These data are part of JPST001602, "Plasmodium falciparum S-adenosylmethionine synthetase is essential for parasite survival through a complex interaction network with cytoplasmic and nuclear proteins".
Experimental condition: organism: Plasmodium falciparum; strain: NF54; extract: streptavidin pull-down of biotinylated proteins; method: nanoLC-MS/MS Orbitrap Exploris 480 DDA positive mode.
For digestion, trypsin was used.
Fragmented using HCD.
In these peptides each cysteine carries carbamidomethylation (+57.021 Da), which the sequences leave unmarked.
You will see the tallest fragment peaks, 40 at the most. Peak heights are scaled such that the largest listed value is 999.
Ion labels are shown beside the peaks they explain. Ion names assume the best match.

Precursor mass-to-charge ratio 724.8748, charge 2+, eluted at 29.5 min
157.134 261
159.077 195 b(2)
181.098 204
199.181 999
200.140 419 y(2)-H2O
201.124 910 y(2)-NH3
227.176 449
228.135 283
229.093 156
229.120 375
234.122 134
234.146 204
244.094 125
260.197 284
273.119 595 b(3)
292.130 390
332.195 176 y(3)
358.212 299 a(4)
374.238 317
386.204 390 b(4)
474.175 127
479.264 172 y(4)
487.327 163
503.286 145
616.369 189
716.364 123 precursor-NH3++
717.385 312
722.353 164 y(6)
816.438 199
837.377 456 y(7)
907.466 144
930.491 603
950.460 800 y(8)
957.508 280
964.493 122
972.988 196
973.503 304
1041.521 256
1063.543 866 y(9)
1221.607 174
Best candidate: SANILIDDQFNAK, 99%
Molecular formula: C63H101N17O22; Precursor error: +3.0 ppm; Bonds covered: 8 of 12; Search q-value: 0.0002; Precursor neutral mass: 1447.735 Da; Residues the ladder does not order: S1-A2, D8-Q9, N11-K13